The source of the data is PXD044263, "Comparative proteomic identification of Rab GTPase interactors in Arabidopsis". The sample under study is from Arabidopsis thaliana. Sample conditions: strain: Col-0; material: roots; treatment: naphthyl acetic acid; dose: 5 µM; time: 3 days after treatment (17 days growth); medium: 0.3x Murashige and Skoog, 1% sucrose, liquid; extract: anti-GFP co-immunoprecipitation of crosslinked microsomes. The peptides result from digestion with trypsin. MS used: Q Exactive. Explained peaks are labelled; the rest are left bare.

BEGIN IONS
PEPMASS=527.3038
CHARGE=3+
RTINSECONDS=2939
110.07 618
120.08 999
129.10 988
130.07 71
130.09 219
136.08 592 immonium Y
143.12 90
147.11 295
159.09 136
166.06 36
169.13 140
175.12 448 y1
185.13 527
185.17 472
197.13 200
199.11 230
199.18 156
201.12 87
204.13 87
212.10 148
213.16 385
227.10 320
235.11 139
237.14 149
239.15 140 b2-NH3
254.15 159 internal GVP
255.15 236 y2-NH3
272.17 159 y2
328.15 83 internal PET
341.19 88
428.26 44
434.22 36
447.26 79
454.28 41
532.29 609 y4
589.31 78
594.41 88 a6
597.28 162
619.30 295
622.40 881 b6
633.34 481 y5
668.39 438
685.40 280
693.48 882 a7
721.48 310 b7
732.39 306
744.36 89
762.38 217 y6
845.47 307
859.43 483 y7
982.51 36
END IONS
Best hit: VRPVLGVPETPYPR
Confidence: 0.99
Alternative assignments: nothing close
PTMs: none
Chemical formula: C73H118N20O19
Bond coverage: 7 of 13
Residues whose order the peaks leave open: V1-G6, P11-Y12